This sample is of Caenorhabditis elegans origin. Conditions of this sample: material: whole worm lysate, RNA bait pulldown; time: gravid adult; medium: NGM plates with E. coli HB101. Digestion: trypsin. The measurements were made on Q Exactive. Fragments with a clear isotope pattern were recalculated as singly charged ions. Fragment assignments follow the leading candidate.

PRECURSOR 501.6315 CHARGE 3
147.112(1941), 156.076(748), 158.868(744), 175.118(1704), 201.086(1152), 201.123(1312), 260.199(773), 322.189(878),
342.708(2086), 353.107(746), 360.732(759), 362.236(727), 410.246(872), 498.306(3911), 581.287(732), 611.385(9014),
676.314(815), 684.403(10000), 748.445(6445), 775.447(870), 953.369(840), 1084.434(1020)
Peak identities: 175.118 (y1 +R), 684.403 (y6), 342.708 (y6^2+), 498.306 (b4), 611.385 (b5 +L), 748.445 (b6 +H), 410.246 (b7^2+ +A), 201.086 (AE internal), 322.189 (LHA internal)
Call: RLIN[Deamidated]LHAPAEVLR
Chance of being right: 0.90
PTMs: deamidation on N4
Elemental formula: C67H115N21O18
Calculated monoisotopic mass: 1501.8729 Da
Precursor mass error: -0.2 ppm
Explained intensity: 75%
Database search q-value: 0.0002
Protein match: Small ribosomal subunit protein uS10 (rps-20, Q8WQA8)
Organism: Caenorhabditis elegans
Measured neutral mass: 1501.873 Da
Stretches of unproven order: R1-N4, P8-L12